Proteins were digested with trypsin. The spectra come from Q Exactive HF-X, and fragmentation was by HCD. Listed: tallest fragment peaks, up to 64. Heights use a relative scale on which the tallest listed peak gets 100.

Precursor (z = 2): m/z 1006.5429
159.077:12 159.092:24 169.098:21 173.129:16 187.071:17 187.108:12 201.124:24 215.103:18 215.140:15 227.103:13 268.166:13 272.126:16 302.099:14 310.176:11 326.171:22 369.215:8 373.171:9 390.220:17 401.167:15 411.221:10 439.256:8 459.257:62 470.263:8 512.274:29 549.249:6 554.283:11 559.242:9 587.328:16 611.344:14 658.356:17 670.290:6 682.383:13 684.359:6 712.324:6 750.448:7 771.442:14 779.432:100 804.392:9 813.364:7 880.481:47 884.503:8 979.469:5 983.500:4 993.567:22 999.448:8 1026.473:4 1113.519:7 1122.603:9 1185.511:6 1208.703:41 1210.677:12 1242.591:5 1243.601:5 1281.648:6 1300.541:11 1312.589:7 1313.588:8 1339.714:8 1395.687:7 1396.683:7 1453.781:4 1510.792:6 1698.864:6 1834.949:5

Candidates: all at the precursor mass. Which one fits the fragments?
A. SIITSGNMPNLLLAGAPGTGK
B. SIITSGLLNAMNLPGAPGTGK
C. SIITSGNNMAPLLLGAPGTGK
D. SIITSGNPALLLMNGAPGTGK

A

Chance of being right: 0.99
Assigned peaks: 459.257 is y5, 1208.703 is y13, 512.274 is y6-H2O, 201.124 is b2, 658.356 is y8, 173.129 is a2, 771.442 is y9, 187.108 is y2-NH3, 804.392 is b8, 1339.714 is y14, 884.503 is y10, 1698.864 is y18, 1510.792 is y16, 1453.781 is y15